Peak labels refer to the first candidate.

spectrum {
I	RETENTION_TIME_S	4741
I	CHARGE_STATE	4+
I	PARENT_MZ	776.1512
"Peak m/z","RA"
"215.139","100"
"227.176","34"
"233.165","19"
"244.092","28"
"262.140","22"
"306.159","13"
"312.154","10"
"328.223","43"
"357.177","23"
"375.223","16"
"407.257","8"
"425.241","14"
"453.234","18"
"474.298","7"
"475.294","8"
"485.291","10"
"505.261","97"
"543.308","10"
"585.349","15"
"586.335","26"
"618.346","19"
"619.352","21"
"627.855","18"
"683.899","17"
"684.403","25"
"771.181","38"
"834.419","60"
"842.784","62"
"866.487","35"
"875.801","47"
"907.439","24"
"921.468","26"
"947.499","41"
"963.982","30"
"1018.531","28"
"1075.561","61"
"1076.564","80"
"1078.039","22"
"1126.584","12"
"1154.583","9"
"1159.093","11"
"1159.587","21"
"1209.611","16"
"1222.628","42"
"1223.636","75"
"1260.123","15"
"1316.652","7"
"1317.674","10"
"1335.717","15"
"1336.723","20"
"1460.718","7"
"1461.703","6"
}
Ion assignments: {"y13": 1460.72, "y16^2 +THD": 907.44, "y17^2 +L": 963.98, "y20^2 +YNI": 1159.09, "y21^2 +T": 1209.61, "y22^2 +T": 1260.12, "y23^2 +L": 1316.65, "b2 +QD": 244.09, "b3 +I": 357.18, "b6 +ILT": 684.40, "y11-18": 1222.63, "y11-17": 1223.64, "b4-17": 453.23, "int ILT": 328.22, "y20^2 iso1": 1159.59}
Best candidate: QDIILTTYNILTHDYGTKDDSPLHSIK
Match confidence: fairly high, 90%
Molecular formula: C138H217N35O46; Error: +1.3 ppm; Explained intensity: 27%; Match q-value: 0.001; From protein: Helicase-like transcription factor (Hltf, Q6PCN7); Position in protein: 518-544; Taxon: Mus musculus; Neutral mass: 3100.576 Da

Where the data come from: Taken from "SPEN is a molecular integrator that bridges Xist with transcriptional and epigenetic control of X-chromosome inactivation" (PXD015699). The biological source of the sample is Mus musculus. Recorded for this sample: material: nuclear extract; extract: GFP-trap immunoprecipitate. Proteins were subjected to digestion with trypsin. Note that the data were acquired on Q Exactive HF-X with HCD fragmentation.